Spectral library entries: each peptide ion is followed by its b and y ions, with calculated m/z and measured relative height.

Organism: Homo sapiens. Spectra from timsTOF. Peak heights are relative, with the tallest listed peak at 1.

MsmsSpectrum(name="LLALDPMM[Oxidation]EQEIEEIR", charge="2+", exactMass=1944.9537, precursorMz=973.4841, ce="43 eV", mzs=np.array([298.213, 411.297, 417.246, 526.324, 546.288, 659.372, 901.452, 916.473, 1045.516, 1323.592, 1420.645, 1535.672]), intensities=np.array([0.51, 0.37, 0.30, 1.00, 0.38, 0.32, 0.33, 0.16, 0.14, 0.33, 0.97, 0.23]), annotation=["b3", "b4", "y3", "b5", "y4", "y5", "b8", "y7", "y8", "y10", "y11", "y12"])

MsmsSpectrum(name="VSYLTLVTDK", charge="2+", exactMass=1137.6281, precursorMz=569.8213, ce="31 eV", mzs=np.array([350.171, 363.187, 462.256, 463.255, 575.340, 676.388, 677.387, 776.455, 789.472, 952.535, 1039.567]), intensities=np.array([0.27, 0.23, 0.54, 0.28, 0.33, 1.00, 0.43, 0.24, 0.26, 0.22, 0.24]), annotation=["b3", "y3", "y4", "b4", "y5", "y6", "b6", "b7", "y7", "y8", "y9"])

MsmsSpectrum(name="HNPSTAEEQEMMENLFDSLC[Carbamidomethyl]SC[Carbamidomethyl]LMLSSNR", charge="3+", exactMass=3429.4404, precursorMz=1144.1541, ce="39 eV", mzs=np.array([376.194, 463.226, 534.252, 576.310, 614.268, 627.756, 670.810, 693.277, 707.350, 737.321, 814.819, 820.435, 871.361, 901.915, 944.896, 958.937, 980.465, 994.422, 1002.409, 1023.458, 1045.925, 1067.497, 1102.467, 1123.465, 1182.483, 1225.999, 1227.528, 1254.505, 1306.014, 1340.612, 1427.644, 1428.076, 1484.618, 1514.589, 1528.134, 1628.632]), intensities=np.array([0.92, 1.00, 0.48, 0.42, 0.50, 0.44, 0.44, 0.47, 0.30, 0.31, 0.45, 0.22, 0.25, 0.45, 0.37, 0.58, 0.26, 0.42, 0.47, 0.27, 0.24, 0.42, 0.18, 0.34, 0.27, 0.47, 0.67, 0.12, 0.44, 0.25, 0.29, 0.23, 0.52, 0.37, 0.25, 0.15]), annotation=["y3", "y4", "y9++", "y5", "y10++", "b11++", "y11++", "b12++", "y6", "b7", "b14++", "y7", "b15++", "y15++", "b16++", "y16++", "y8", "b9", "b17++", "y17++", "b18++", "y9", "b19++", "b10", "b20++", "b21++", "y10", "b11", "b22++", "y11", "y12", "b24++", "b25++", "b13", "b26++", "b14"])

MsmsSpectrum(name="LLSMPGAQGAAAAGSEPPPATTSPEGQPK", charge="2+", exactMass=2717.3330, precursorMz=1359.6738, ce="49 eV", mzs=np.array([244.166, 445.248, 655.341, 1112.558, 1209.611, 1306.664, 1579.760]), intensities=np.array([1.00, 0.55, 0.46, 0.26, 0.64, 0.46, 0.68]), annotation=["y2", "b4", "y6", "y11", "y12", "y13", "y16"])

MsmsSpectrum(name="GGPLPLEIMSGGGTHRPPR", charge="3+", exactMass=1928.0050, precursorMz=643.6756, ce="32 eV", mzs=np.array([212.103, 325.187, 369.224, 422.240, 467.752, 511.268, 535.324, 576.788, 633.330, 662.385, 664.366, 697.852, 754.394, 777.451, 780.901, 802.920, 859.462, 877.475, 907.988, 908.491, 1152.569]), intensities=np.array([0.21, 0.59, 0.21, 0.20, 0.24, 0.38, 0.10, 0.34, 1.00, 0.07, 0.11, 0.39, 0.27, 0.13, 0.18, 0.68, 0.30, 0.13, 0.23, 0.16, 0.18]), annotation=["b3", "b4", "y3", "b5", "y9++", "y10++", "b6", "y11++", "y12++", "y5", "b7", "y13++", "y14++", "b8", "b16++", "y15++", "y16++", "y8", "y17++", "b9", "y11"])

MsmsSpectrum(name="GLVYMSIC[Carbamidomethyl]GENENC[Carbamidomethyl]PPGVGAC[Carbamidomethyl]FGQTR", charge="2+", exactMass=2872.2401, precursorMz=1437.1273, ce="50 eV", mzs=np.array([564.285, 651.317, 764.401, 768.346, 839.383, 896.404, 924.432, 995.473, 1110.496, 1149.547, 1246.600, 1406.630, 1467.624]), intensities=np.array([0.42, 0.42, 0.59, 1.00, 0.83, 0.67, 0.42, 0.47, 0.97, 0.38, 0.54, 0.35, 0.50]), annotation=["b5", "b6", "b7", "y6", "y7", "y8", "b8", "y9", "b10", "y11", "y12", "y13", "b13"])

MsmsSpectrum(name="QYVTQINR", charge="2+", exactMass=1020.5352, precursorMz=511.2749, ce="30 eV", mzs=np.array([289.162, 292.129, 391.198, 402.246, 492.245, 530.305, 620.304, 631.352, 730.421, 893.484]), intensities=np.array([0.20, 0.32, 0.50, 0.19, 0.17, 1.00, 0.28, 1.00, 0.69, 0.15]), annotation=["y2", "b2", "b3", "y3", "b4", "y4", "b5", "y5", "y6", "y7"])

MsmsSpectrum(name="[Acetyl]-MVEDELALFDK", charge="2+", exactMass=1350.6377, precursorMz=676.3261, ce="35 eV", mzs=np.array([262.140, 273.127, 402.169, 409.208, 517.196, 522.292, 593.329, 646.239, 706.413, 759.323, 830.360, 835.456, 950.483, 1079.526, 1090.513, 1178.594]), intensities=np.array([0.40, 0.53, 0.22, 1.00, 0.41, 0.63, 0.62, 0.30, 0.79, 0.31, 0.32, 0.55, 0.74, 0.22, 0.17, 0.16]), annotation=["y2", "b2", "b3", "y3", "b4", "y4", "y5", "b5", "y6", "b6", "b7", "y7", "y8", "y9", "b9", "y10"])

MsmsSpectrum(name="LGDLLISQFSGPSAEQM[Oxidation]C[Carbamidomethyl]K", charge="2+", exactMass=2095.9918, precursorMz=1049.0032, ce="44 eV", mzs=np.array([286.140, 307.143, 399.224, 454.179, 512.308, 582.237, 625.392, 711.280, 712.424, 782.317, 840.483, 869.349, 966.402, 987.551, 1023.423, 1074.583, 1110.455, 1131.604, 1257.524, 1385.582, 1386.726, 1472.615, 1515.769]), intensities=np.array([0.35, 0.87, 0.78, 0.33, 0.67, 0.30, 0.55, 0.63, 0.76, 0.49, 0.47, 1.00, 0.52, 0.37, 0.31, 0.22, 0.69, 0.76, 0.21, 0.35, 0.31, 0.43, 0.35]), annotation=["b3", "y2", "b4", "y3", "b5", "y4", "b6", "y5", "b7", "y6", "b8", "y7", "y8", "b9", "y9", "b10", "y10", "b11", "y11", "y12", "b14", "y13", "b15"])